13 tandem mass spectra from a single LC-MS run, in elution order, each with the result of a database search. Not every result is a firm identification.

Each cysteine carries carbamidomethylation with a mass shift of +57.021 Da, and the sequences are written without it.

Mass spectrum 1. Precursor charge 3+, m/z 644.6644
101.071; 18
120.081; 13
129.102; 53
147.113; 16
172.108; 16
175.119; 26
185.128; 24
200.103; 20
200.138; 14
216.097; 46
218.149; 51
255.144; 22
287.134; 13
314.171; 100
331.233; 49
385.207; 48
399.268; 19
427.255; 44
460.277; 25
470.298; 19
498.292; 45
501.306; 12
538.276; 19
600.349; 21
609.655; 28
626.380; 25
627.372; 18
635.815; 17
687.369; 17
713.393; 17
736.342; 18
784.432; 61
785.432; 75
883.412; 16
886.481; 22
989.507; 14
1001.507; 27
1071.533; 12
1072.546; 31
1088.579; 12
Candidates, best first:
- RMTVRTN[Deamidated]ADTPADALAAR as its M+1 isotope, 0.65
Fragment matches:
| m/z | ion |
|---|---|
| 175.119 | y1 |
| 501.306 | y5 |
| 687.369 | y7 |
| 784.432 | y8 |
| 1071.533 | y11 |
| 314.171 | b5-NH3++ |
| 785.432 | y8 isotope |

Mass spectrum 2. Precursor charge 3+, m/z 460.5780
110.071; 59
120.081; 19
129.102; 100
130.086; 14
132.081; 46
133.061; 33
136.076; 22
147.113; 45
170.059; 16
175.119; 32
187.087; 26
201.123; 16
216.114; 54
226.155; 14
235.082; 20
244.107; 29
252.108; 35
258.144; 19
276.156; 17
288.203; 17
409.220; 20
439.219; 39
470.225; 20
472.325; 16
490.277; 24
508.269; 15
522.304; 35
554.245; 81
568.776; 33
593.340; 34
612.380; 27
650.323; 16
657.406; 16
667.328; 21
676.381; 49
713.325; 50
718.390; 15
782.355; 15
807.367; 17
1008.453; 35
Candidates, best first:
- NHLLGDHAISFR, 0.99
Fragment matches:
| m/z | ion |
|---|---|
| 175.119 | y1 |
| 409.220 | y3 |
| 522.304 | y4 |
| 593.340 | y5 |
| 508.269 | y9++ |
| 252.108 | b2 |
| 650.323 | b6 |
| 235.082 | b2-NH3 |
| 110.071 | immonium H |
| 120.081 | immonium F |

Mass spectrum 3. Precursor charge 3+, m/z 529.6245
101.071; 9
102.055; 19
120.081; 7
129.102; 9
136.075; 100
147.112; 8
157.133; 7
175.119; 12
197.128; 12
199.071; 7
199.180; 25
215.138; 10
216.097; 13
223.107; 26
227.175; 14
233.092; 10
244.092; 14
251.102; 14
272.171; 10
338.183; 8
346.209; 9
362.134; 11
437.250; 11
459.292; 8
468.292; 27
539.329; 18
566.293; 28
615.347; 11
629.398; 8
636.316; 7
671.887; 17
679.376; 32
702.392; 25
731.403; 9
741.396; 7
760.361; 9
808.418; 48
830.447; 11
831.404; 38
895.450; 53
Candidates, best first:
- NEIVRDTEVAIAQK as its M+1 isotope, 0.90
Fragment matches:
| m/z | ion |
|---|---|
| 147.112 | y1 |
| 346.209 | y3 |
| 459.292 | y4 |
| 629.398 | y6 |
| 615.347 | y11++ |
| 671.887 | y12++ |
| 244.092 | b2 |
| 129.102 | y1-H2O |
| 216.097 | a2 |
| 101.071 | immonium Q |
| 102.055 | immonium E |

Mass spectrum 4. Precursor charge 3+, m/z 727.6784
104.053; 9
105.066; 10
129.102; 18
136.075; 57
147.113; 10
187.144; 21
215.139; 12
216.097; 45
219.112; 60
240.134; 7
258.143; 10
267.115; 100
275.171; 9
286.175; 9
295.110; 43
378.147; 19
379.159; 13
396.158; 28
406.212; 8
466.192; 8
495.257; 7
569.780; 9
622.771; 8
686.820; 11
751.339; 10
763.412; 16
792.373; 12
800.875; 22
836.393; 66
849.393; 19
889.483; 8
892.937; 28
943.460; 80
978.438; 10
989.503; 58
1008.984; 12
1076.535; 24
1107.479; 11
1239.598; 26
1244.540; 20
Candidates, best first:
- YMTIAVEKHEEGPSAMMQK as its M+1 isotope, 0.99
Fragment matches:
| m/z | ion |
|---|---|
| 147.113 | y1 |
| 275.171 | y2 |
| 406.212 | y3 |
| 792.373 | y7 |
| 849.393 | y8 |
| 978.438 | y9 |
| 1107.479 | y10 |
| 1244.540 | y11 |
| 622.771 | y11++ |
| 686.820 | y12++ |
| 751.339 | y13++ |
| 800.875 | y14++ |
| 836.393 | y15++ |
| 892.937 | y16++ |
| 943.460 | y17++ |
| 1008.984 | y18++ |
| 295.110 | b2 |
| 396.158 | b3 |
| 129.102 | y1-H2O |
| 258.143 | y2-NH3 |
| 378.147 | b3-H2O |
| 267.115 | a2 |
| 187.144 | internal-TI-CO |
| 215.139 | internal-TI |
| 286.175 | internal-TIA |
| 104.053 | immonium M |
| 136.075 | immonium Y |

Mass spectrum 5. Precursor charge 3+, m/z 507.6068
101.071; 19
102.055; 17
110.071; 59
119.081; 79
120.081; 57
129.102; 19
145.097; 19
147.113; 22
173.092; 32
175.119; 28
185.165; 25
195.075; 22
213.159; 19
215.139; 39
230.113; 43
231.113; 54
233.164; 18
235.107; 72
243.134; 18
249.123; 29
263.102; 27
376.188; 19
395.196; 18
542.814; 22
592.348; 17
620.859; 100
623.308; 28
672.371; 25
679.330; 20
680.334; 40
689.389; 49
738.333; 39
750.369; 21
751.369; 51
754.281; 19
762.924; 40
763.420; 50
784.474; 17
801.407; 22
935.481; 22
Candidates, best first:
- LEQTIATIDKMEK as its M+1 isotope, 0.45
Fragment matches:
| m/z | ion |
|---|---|
| 147.113 | y1 |
| 935.481 | y8 |
| 243.134 | b2 |
| 129.102 | y1-H2O |
| 215.139 | a2 |
| 101.071 | immonium Q |
| 102.055 | immonium E |

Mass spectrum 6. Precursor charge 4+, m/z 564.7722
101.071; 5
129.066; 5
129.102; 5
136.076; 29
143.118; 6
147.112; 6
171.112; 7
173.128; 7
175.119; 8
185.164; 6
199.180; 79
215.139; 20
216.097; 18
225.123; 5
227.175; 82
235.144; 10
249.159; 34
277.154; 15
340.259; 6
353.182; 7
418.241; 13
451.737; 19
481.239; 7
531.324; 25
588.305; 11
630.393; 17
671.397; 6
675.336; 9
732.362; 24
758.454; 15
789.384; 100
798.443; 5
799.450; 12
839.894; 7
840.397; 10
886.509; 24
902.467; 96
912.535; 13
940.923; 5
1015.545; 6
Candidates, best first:
- IYVN[Deamidated]SPGGHVESGDSIHDMIK, 0.50
- IYVNSPGGHVESGDSIHDMIK as its M+1 isotope, 0.05
A deamidated peptide is hard to tell from a heavier isotope of the unmodified one.
Fragment matches (best match):
| m/z | ion |
|---|---|
| 147.112 | y1 |
| 839.894 | y16++ |
| 940.923 | y18++ |
| 277.154 | b2 |
| 675.336 | b6 |
| 732.362 | b7 |
| 789.384 | b8 |
| 129.102 | y1-H2O |
| 249.159 | a2 |
| 136.076 | immonium Y |
| 840.397 | y16++ isotope |

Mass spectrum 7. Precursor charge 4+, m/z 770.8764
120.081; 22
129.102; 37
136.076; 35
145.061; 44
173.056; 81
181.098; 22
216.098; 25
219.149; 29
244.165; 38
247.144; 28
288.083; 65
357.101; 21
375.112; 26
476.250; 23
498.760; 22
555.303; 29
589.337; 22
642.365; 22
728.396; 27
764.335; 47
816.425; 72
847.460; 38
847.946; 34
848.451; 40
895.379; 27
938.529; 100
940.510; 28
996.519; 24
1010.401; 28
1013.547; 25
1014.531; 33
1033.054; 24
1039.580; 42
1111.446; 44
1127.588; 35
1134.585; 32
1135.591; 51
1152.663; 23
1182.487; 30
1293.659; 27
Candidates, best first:
- DGDSYEYAIGKDAPSNDKLTPLADLNAPK as its M+2 isotope, 0.85
Fragment matches:
| m/z | ion |
|---|---|
| 244.165 | y2 |
| 728.396 | y7 |
| 938.529 | y9 |
| 1039.580 | y10 |
| 1152.663 | y11 |
| 847.460 | y16++ |
| 1033.054 | y20++ |
| 173.056 | b2 |
| 288.083 | b3 |
| 375.112 | b4 |
| 129.102 | y1-H2O |
| 357.101 | b4-H2O |
| 1182.487 | b11-NH3 |
| 145.061 | a2 |
| 136.076 | immonium Y |

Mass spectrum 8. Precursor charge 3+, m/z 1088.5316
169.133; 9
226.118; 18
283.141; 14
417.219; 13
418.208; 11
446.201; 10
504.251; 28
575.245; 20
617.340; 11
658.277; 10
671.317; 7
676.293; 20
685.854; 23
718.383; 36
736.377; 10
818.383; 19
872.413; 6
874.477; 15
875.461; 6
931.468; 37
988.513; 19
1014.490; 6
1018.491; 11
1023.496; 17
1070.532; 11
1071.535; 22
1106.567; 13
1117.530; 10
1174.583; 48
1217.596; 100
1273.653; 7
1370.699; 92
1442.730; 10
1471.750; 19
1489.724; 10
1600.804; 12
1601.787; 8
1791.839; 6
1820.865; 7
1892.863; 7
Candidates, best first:
- LAYAHDFISAQPQGYETPVGENGVTLSGGQR as its M+1 isotope, 0.99
Fragment matches:
| m/z | ion |
|---|---|
| 417.219 | y4 |
| 504.251 | y5 |
| 617.340 | y6 |
| 718.383 | y7 |
| 874.477 | y9 |
| 988.513 | y10 |
| 1174.583 | y12 |
| 1273.653 | y13 |
| 1370.699 | y14 |
| 685.854 | y14++ |
| 1471.750 | y15 |
| 736.377 | y15++ |
| 1600.804 | y16 |
| 1820.865 | y18 |
| 1023.496 | y20++ |
| 671.317 | b6 |
| 818.383 | b7 |
| 931.468 | b8 |
| 1018.491 | b9 |
| 1217.596 | b11 |
| 1791.839 | b16 |
| 1892.863 | b17 |
| 1014.490 | y20-H2O++ |
| 1071.535 | b10-H2O |
| 226.118 | internal-QP |
| 283.141 | internal-PQG |
| 446.201 | internal-PQGY |
| 575.245 | internal-PQGYE |
| 676.293 | internal-PQGYET |

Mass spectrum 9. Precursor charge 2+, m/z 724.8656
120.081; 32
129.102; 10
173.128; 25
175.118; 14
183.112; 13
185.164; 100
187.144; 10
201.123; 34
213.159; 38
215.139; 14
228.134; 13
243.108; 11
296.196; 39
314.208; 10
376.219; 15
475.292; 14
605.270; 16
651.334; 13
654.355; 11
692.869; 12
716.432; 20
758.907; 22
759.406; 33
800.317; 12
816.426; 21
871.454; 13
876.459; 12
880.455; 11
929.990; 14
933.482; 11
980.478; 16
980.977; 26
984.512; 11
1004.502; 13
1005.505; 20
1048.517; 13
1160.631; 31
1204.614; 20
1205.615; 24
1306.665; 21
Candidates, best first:
- FPGVDTLLGPEM[Oxidation]R as its M+1 isotope, 0.40
Fragment matches:
| m/z | ion |
|---|---|
| 175.118 | y1 |
| 605.270 | y5 |
| 654.355 | y6-CH4SO |
| 120.081 | immonium F |

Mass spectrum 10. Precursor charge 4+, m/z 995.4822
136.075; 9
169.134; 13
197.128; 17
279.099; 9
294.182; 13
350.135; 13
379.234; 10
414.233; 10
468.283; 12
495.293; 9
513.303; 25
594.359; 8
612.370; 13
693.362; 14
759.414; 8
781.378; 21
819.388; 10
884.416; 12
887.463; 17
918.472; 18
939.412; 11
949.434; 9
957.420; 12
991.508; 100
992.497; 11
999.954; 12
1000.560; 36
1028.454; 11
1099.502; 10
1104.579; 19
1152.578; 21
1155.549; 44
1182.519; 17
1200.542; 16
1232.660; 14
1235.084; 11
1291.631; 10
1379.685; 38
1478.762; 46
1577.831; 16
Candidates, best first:
- YDAYETTLAATPVISAPTITMEGDANGAPHPQPSAYAGK as its M+2 isotope, 0.90
Fragment matches:
| m/z | ion |
|---|---|
| 693.362 | y7 |
| 918.472 | y9 |
| 1152.578 | y11 |
| 819.388 | y17++ |
| 949.434 | y19++ |
| 999.954 | y20++ |
| 1155.549 | y23++ |
| 279.099 | b2 |
| 350.135 | b3 |
| 957.420 | b8 |
| 1028.454 | b9 |
| 1099.502 | b10 |
| 1200.542 | b11 |
| 939.412 | b8-H2O |
| 1182.519 | b11-H2O |
| 468.283 | internal-PVISA |
| 136.075 | immonium Y |

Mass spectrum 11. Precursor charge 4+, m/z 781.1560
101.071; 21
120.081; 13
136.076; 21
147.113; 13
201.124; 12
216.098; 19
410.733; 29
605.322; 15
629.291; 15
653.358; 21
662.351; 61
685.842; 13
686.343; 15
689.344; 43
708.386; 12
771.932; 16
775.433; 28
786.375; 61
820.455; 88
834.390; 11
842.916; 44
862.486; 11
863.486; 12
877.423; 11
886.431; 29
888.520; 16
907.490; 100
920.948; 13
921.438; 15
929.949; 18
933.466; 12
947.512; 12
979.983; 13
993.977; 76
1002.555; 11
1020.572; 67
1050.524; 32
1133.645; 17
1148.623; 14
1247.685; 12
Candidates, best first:
- ARDESERDGQILSNISSQLLSPTAFSAVK as its M+2 isotope, 0.90
Fragment matches:
| m/z | ion |
|---|---|
| 147.113 | y1 |
| 820.455 | y8 |
| 410.733 | y8++ |
| 907.490 | y9 |
| 1020.572 | y10 |
| 629.291 | b11++ |
| 685.842 | b12++ |
| 786.375 | b14++ |
| 842.916 | b15++ |
| 886.431 | b16++ |
| 929.949 | b17++ |
| 993.977 | b18++ |
| 1050.524 | b19++ |
| 1002.555 | y10-H2O |
| 877.423 | b16-H2O++ |
| 920.948 | b17-H2O++ |
| 921.438 | b17-NH3++ |
| 201.124 | internal-LS |
| 216.098 | internal-SQ |
| 101.071 | immonium Q |
| 120.081 | immonium F |
| 686.343 | b12++ isotope |

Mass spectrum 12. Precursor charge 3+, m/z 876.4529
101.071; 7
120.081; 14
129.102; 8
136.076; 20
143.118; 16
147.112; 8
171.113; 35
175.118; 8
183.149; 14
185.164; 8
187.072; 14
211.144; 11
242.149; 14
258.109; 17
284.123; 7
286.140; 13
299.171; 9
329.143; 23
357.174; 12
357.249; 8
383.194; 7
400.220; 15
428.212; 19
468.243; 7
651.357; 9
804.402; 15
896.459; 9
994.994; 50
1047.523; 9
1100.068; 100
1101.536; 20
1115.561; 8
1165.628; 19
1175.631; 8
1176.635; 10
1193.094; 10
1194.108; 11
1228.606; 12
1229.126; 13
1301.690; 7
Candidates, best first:
- VAAGEPLPFAQEDIRLDGWAVESR as its M+1 isotope, 0.90
Fragment matches:
| m/z | ion |
|---|---|
| 175.118 | y1 |
| 804.402 | y7 |
| 1301.690 | y11 |
| 651.357 | y11++ |
| 994.994 | y17++ |
| 1100.068 | y19++ |
| 1193.094 | y21++ |
| 1228.606 | y22++ |
| 171.113 | b2 |
| 242.149 | b3 |
| 299.171 | b4 |
| 428.212 | b5 |
| 143.118 | a2 |
| 400.220 | a5 |
| 183.149 | internal-PL-CO |
| 187.072 | internal-GE |
| 211.144 | internal-PL |
| 258.109 | internal-QE |
| 284.123 | internal-GEP |
| 286.140 | internal-LDG |
| 329.143 | internal-AQE |
| 101.071 | immonium Q |
| 120.081 | immonium F |

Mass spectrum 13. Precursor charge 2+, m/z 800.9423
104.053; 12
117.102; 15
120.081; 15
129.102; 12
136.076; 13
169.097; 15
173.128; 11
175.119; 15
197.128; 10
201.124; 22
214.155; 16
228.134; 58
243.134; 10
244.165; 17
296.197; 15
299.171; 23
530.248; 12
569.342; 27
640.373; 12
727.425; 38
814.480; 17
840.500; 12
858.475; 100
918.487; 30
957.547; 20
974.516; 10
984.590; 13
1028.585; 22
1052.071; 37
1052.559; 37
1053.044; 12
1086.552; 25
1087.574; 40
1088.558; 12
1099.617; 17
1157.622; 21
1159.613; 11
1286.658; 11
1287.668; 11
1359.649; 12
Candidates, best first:
- ISLEEAVPALMALDK as its M+1 isotope, 0.45
- ISIEEAVPALMALDK as its M+1 isotope, 0.45
Mass alone cannot separate the I and L versions.
Fragment matches (best match):
| m/z | ion |
|---|---|
| 858.475 | y8 |
| 957.547 | y9 |
| 1028.585 | y10 |
| 1157.622 | y11 |
| 1286.658 | y12 |
| 201.124 | b2 |
| 129.102 | y1-H2O |
| 296.197 | b3-H2O |
| 173.128 | a2 |
| 104.053 | immonium M |
| 1287.668 | y12 isotope |

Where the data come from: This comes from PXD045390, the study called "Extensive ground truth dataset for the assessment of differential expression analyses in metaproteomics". Proteolysis: trypsin. Fragment spectra were generated by HCD and measured on Orbitrap Exploris 480.